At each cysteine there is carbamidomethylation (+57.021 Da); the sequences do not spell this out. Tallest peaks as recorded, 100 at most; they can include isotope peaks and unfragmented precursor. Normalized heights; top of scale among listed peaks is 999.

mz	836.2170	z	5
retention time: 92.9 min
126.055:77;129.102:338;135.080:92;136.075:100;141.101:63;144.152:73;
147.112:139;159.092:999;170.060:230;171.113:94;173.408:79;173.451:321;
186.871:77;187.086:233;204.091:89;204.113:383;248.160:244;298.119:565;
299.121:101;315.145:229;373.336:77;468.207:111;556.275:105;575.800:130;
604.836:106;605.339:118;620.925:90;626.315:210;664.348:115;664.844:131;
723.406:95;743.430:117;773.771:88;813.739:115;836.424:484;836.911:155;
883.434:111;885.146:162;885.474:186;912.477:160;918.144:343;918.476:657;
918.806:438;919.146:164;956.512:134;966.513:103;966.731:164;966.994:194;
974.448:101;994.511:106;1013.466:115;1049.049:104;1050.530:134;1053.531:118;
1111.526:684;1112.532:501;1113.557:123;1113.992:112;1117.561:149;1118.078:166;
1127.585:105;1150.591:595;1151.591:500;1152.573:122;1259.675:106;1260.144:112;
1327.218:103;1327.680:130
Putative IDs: {"WQPTASEPVKDADPHFHHFLLSQTEKPAVCYQAITK": "high"}
PTMs: only the fixed ones; Chemical formula: C190H282N50O55S; Theoretical neutral mass: 4176.0527 Da; Explained intensity: 46%; Cleavages seen: 9 of 35; Precursor neutral mass: 4176.049 Da
Ion assignments:
  129.102 y1-H2O
  136.075 Y immonium
  147.112 y1
  159.092 W immonium
  248.160 y2
  298.119 b2-NH3
  299.121 b2-NH3 iso1
  315.145 b2
  575.800 y10 2+
  626.315 int(PVKDAD)
  723.406 y6
  883.434 y7
  918.144 y23 3+
  918.476 y23 3+ iso1
  918.806 y23 3+ iso2
  919.146 y23 3+ iso3
  966.513 y17-H2O 2+
  1049.049 y18 2+
  1053.531 y9
  1150.591 y10
  1151.591 y10 iso1

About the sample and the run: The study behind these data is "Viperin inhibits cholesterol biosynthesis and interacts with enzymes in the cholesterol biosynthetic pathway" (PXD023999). The specimen is from Homo sapiens. Recorded for this sample: strain: HEK293T; material: cells; genotype: 3x-FLAG empty vector; treatment: anti-FLAG pull-down; extract: anti-FLAG immunoprecipitation. Digest: trypsin. MS2 spectra: HCD, acquired on Orbitrap Fusion.